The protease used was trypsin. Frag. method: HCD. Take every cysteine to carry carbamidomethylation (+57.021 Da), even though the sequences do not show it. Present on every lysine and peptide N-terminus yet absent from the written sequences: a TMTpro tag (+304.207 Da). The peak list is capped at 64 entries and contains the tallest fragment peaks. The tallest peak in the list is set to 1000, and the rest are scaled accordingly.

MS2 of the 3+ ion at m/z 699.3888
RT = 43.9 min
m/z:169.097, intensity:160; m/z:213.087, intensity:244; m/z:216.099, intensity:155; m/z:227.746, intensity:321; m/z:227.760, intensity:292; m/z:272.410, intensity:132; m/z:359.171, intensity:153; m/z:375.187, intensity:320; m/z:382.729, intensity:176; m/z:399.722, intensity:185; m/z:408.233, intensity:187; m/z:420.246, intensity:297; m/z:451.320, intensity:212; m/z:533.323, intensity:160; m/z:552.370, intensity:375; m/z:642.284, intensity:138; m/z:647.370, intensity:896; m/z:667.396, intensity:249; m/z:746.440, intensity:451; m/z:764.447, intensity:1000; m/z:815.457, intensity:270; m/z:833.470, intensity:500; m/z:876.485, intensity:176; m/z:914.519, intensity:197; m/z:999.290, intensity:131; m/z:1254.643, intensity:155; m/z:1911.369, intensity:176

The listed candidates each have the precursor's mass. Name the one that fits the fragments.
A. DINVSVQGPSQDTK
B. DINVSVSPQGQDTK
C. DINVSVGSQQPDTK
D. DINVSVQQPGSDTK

Which one? C, DINVSVGSQQPDTK. Matched fragment ions of the b and y series: 8 for A, 8 for B, 10 for C and 8 for D.

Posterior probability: 99%
What each peak is: 764.447 = y4 | 647.370 = b3 | 833.470 = b5 | 746.440 = b4 | 552.370 = y2 | 420.246 = b1 | 815.457 = b5-H2O | 667.396 = y3 | 213.087 = internal-PD | 451.320 = y1 | 914.519 = b6-H2O | 382.729 = y4²⁺ | 533.323 = b2 | 216.099 = internal-SQ